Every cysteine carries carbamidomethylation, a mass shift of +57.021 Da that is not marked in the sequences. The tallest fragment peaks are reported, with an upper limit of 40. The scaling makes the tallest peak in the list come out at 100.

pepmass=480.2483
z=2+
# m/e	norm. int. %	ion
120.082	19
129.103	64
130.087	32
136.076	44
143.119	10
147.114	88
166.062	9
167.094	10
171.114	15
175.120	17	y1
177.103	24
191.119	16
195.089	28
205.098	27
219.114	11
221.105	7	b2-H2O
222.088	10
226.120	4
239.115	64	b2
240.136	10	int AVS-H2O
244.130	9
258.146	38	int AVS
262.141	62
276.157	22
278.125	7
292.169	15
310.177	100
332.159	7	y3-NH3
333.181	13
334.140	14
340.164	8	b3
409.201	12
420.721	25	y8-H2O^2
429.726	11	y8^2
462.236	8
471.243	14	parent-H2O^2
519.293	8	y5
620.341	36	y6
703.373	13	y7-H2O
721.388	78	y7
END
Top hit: THTTAVSSR (90%)
Molecular formula: C38H66N14O15; Calculated mass: 958.4832 Da; Cleavages seen: 5 of 8; Protein: Phenylalanine--tRNA ligase alpha subunit, cytoplasmic (At4g39280, Q9T034); Residues: 315-323; Residues whose order the peaks leave open: A5-S8

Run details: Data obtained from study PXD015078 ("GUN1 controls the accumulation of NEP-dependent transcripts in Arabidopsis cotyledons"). Organism(s): Arabidopsis thaliana. The digest was prepared with trypsin. The mass spectrometer used for acquisition was Q Exactive.